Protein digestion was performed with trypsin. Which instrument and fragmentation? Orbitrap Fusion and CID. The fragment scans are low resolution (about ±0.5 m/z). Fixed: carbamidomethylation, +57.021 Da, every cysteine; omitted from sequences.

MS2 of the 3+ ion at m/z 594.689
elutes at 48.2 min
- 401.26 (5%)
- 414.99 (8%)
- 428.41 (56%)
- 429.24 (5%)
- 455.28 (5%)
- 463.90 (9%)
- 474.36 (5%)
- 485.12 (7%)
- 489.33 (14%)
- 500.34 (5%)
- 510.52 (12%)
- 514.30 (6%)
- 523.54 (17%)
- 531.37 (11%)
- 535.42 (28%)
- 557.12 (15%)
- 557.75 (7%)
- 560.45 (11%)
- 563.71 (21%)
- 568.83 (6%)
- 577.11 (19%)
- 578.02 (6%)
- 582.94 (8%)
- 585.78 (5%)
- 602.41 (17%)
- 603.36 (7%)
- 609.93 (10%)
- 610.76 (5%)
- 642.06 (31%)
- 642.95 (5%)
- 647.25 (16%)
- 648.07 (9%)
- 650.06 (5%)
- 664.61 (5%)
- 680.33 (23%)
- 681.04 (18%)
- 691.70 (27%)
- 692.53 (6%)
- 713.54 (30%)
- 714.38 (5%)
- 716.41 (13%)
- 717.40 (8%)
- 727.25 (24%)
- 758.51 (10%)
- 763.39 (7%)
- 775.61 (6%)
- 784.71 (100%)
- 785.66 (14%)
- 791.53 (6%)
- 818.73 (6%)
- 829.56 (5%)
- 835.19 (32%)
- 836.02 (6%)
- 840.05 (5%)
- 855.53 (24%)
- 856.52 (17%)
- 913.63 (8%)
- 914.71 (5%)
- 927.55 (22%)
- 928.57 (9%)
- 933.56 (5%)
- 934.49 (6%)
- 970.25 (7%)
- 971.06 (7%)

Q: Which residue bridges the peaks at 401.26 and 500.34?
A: With a residue mass of 99.07, valine (V) matches the gap of 99.08.

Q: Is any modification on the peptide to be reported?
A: No modifications to list.

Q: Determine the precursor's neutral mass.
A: The calculation (m/z − 1.00728) × 3 returns 1781.045 Da.

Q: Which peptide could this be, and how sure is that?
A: LTDAVEKVAPGVIWRK, probability 0.99

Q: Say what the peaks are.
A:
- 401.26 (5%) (b4+)
- 414.99 (8%) (none)
- 428.41 (56%) (y11+++ or y7++)
- 429.24 (5%) (none)
- 455.28 (5%) (none)
- 463.90 (9%) (y8++)
- 474.36 (5%) (none)
- 485.12 (7%) (none)
- 489.33 (14%) (y3+)
- 500.34 (5%) (b5+)
- 510.52 (12%) (none)
- 514.30 (6%) (none)
- 523.54 (17%) (none)
- 531.37 (11%) (none)
- 535.42 (28%) (none)
- 557.12 (15%) (none)
- 557.75 (7%) (none)
- 560.45 (11%) (none)
- 563.71 (21%) (none)
- 568.83 (6%) (none)
- 577.11 (19%) (none)
- 578.02 (6%) (none)
- 582.94 (8%) (none)
- 585.78 (5%) (none)
- 602.41 (17%) (y4+)
- 603.36 (7%) (y4+ isotope)
- 609.93 (10%) (none)
- 610.76 (5%) (none)
- 642.06 (31%) (y11++)
- 642.95 (5%) (none)
- 647.25 (16%) (none)
- 648.07 (9%) (none)
- 650.06 (5%) (none)
- 664.61 (5%) (none)
- 680.33 (23%) (none)
- 681.04 (18%) (none)
- 691.70 (27%) (y12++)
- 692.53 (6%) (none)
- 713.54 (30%) (none)
- 714.38 (5%) (none)
- 716.41 (13%) (none)
- 717.40 (8%) (none)
- 727.25 (24%) (y13++)
- 758.51 (10%) (y6+)
- 763.39 (7%) (none)
- 775.61 (6%) (none)
- 784.71 (100%) (y14++)
- 785.66 (14%) (none)
- 791.53 (6%) (none)
- 818.73 (6%) (none)
- 829.56 (5%) (none)
- 835.19 (32%) (y15++)
- 836.02 (6%) (none)
- 840.05 (5%) (none)
- 855.53 (24%) (y7+)
- 856.52 (17%) (none)
- 913.63 (8%) (none)
- 914.71 (5%) (none)
- 927.55 (22%) (b9+)
- 928.57 (9%) (b9+ isotope)
- 933.56 (5%) (none)
- 934.49 (6%) (none)
- 970.25 (7%) (none)
- 971.06 (7%) (none)

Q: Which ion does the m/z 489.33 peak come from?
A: m/z 489.33 corresponds to y3+, i.e. the last 3 residues (WRK), charge 1+.